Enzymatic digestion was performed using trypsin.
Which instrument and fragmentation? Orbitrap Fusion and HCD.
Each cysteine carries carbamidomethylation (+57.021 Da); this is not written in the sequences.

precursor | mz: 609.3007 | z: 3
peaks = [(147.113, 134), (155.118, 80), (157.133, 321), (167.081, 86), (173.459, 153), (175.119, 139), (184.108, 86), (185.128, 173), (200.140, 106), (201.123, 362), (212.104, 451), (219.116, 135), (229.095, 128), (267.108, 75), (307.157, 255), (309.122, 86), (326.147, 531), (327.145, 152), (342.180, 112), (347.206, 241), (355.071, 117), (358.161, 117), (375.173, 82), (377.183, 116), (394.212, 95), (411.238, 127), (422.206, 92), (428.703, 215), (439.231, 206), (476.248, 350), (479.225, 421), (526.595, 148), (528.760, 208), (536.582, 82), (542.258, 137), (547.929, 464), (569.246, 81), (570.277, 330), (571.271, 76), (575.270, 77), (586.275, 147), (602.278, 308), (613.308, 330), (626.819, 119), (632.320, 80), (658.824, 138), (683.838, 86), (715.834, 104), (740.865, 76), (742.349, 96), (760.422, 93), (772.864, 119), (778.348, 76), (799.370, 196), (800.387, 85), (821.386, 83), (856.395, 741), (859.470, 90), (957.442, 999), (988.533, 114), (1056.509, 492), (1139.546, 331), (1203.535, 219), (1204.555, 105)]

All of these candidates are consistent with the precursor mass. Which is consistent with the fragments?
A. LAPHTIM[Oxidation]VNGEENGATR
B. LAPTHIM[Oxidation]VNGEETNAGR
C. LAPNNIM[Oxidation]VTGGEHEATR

Pick C, LAPNNIM[Oxidation]VTGGEHEATR.

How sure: 0.99
Assigned peaks: a2 = 157.133, y1 = 175.119, internal PN-CO = 184.108, b2 = 185.128, internal VT = 201.123, internal PN = 212.104, internal NN = 229.095, internal EH = 267.108, y5++ = 307.157, internal PNN = 326.147, internal NNI = 342.180, y3 = 347.206, internal NIM[Oxidation] = 375.173, y8++ = 428.703, internal PNNI = 439.231, y4 = 476.248, y9++ = 479.225, y10++ = 528.760, y15+++ = 547.929, y11-CH4SO++ = 570.277, y11++ = 602.278, y5 = 613.308, y12-CH4SO++ = 626.819, y12++ = 658.824, y13-CH4SO++ = 683.838, y13++ = 715.834, y14-CH4SO++ = 740.865, y6 = 742.349, y14++ = 772.864, y7 = 799.370, y15++ = 821.386, y8 = 856.395, y9 = 957.442, y10 = 1056.509, y11-CH4SO = 1139.546, y11 = 1203.535